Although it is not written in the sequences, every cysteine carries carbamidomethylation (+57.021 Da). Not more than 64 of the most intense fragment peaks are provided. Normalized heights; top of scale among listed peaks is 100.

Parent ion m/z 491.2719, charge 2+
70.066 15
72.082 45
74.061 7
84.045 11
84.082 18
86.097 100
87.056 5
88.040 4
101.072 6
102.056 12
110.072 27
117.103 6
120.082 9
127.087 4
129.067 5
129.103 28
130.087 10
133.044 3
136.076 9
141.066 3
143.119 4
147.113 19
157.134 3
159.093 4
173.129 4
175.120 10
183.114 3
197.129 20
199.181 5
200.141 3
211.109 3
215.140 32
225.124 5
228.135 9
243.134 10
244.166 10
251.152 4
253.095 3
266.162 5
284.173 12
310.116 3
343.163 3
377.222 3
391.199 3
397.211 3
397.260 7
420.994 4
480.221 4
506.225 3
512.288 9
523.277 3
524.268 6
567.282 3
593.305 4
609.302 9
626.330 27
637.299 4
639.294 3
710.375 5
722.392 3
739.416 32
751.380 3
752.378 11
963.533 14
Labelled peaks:
| m/z | ion |
|---|---|
| 86.10 | imm(L/I) |
| 739.42 | y6 |
| 215.14 | a2 |
| 129.10 | y1-H2O |
| 110.07 | imm(H) |
| 626.33 | y5 |
| 147.11 | y1 |
| 84.08 | imm(K-NH3) |
| 102.06 | a1 |
| 284.17 | y2 |
| 84.05 | imm(E-H2O) |
| 243.13 | b2 |
| 130.09 | y1-NH3 |
| 228.14 | LN internal |
| 609.30 | y5-NH3 |
| 512.29 | y4 |
| 397.26 | y3 |
| 87.06 | imm(N) |
| 266.16 | y2-H2O |
| 225.12 | b2-H2O |
| 480.22 | NDLH internal |
| 251.15 | LH internal |
| 88.04 | imm(D) |
| 567.28 | b5-H2O |
| 343.16 | LND internal |
| 200.14 | LN-CO internal |
| 722.39 | y6-NH3 |
Suggested sequence: ELLNDLHK
Reliability: 99%
Modified residues: none | Formula: C43H72N12O14 | Theoretical neutral mass: 980.5291 Da | Precursor error: +0.2 ppm | Share of listed intensity explained: 62% | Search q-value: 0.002 | Organism: Enterobacter cloacae | Observed mass: 980.529 Da

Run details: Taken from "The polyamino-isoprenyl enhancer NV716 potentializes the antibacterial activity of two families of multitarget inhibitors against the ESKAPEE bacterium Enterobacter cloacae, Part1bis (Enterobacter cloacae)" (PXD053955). Source species: Enterobacter cloacae. Sample conditions: strain: ATCC 23355; material: cell lysate; extract: streptavidin enrichment of click-labelled proteins. The digestion used trypsin. MS instrument: Q Exactive Plus. These are deconvoluted peaks, so an ion of higher charge, the precursor included, can appear at its 1+ m/z.